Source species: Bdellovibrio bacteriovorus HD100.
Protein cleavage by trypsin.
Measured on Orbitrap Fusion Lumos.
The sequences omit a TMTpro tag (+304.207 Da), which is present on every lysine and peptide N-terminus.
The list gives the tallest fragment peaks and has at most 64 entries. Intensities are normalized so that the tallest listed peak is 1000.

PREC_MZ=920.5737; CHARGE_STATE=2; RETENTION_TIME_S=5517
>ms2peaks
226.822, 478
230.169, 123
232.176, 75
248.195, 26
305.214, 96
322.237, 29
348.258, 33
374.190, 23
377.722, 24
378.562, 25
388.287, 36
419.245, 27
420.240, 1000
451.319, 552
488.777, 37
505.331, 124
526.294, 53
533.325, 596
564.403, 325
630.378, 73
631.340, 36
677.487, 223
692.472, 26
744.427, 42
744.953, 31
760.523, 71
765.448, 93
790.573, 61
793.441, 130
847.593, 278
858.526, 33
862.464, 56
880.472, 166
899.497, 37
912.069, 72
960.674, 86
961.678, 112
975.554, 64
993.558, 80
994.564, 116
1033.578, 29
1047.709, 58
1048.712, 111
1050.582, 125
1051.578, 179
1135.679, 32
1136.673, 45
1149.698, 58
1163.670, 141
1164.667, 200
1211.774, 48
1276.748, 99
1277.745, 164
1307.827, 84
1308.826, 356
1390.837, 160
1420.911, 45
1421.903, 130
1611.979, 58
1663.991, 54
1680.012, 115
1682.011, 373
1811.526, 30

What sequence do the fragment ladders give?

The precursor's neutral mass is 1839.133 Da, given m/z 920.5737 and charge 2+.

For the y series, read from the C-terminus and start from water plus a proton (19.018):
y1 451.319: +432.301 = K(+304.21)
y2 564.403: +113.084 = L/I
y3 677.487: +113.084 = L/I
y4 790.573: +113.086 = L/I
y5 847.593: +57.020 = G
y6 960.674: +113.081 = L/I
y7 1047.709: +87.035 = S
y9 1307.827: +260.118 = a gap that could be L/I + M(+15.99), or P + Y
y10 1420.911: +113.084 = L/I
What remains between the final y ion and the whole peptide (MH+)? 419.23 = D with the terminal +304.21

Reading from the N-terminal end, the b series starts at a proton (1.007):
b1 420.240: +419.233 = D with the terminal +304.21
b2 533.325: +113.085 = L/I
b3 630.378: +97.053 = P
b4 793.441: +163.063 = Y
b5 880.472: +87.031 = S
b6 993.558: +113.086 = L/I
b7 1050.582: +57.024 = G
b8 1163.670: +113.088 = L/I
b9 1276.748: +113.078 = L/I
The last b ion falls 545.38 short of MH+ minus water, which corresponds to a gap that could be K(+304.21) + L/I

Peptide match DLPYSLGLLLK; calc. mass 1839.137 Da. The steps do not tell L from I, so the letters chosen there are not shown by the ladders.

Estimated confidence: 99%
Matched peaks:
451.32,y1
564.40,y2
677.49,y3
790.57,y4
847.59,y5
960.67,y6
1047.71,y7
1307.83,y9
1420.91,y10
420.24,b1
533.33,b2
630.38,b3
793.44,b4
880.47,b5
993.56,b6
1050.58,b7
1163.67,b8
1276.75,b9
862.46,b5-H2O
975.55,b6-H2O
505.33,a2
765.45,a4
912.07,precursor-NH3++
631.34,int(PYSLGL)
305.21,whole tag
1164.67,b8 13C